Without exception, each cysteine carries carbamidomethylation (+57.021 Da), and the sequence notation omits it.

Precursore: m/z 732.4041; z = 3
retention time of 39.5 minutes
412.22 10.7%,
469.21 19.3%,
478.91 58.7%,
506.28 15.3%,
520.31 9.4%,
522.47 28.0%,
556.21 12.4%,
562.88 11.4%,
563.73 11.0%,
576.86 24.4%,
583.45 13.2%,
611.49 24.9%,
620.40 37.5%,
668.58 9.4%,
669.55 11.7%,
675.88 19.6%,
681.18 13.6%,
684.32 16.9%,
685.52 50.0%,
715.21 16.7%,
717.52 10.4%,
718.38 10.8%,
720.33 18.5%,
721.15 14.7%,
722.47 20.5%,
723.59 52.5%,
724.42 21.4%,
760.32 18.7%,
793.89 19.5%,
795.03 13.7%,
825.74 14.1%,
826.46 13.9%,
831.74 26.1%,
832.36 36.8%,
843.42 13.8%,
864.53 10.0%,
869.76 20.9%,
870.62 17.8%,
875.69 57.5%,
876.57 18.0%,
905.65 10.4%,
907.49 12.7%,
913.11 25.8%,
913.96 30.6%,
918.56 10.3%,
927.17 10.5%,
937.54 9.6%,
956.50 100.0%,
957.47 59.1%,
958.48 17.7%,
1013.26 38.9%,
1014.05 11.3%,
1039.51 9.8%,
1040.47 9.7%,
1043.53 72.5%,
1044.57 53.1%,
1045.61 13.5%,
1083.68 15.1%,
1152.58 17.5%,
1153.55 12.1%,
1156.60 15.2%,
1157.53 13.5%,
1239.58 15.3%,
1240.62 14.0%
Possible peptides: {"GP[+15.9949]P[+15.9949]GKP[+15.9949]GLSSLLSP[+15.9949]GDINLLAK": "40%"}
Neutral mass: 2194.190 Da
What each peak is:
mz,ion
469.21,b5
478.91,y9++
520.31,b11++
522.47,y10++
576.86,b12++
620.40,b13++
722.47,y14++
826.46,y8-NH3
843.42,y8
956.50,y9
957.47,y9 iso1
1013.26,y20++
1039.51,b11
1043.53,y10
1044.57,y10 iso1
1152.58,b12
1153.55,b12 iso1
1156.60,y11
1157.53,y11 iso1
1239.58,b13
1240.62,b13 iso1

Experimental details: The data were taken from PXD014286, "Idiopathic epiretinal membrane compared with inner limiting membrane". Species sampled: Homo sapiens. The protein sample was treated with trypsin for digestion. Data were collected with CID fragmentation on Orbitrap Fusion. Low-resolution MS/MS; allow 0.5 m/z on fragment masses.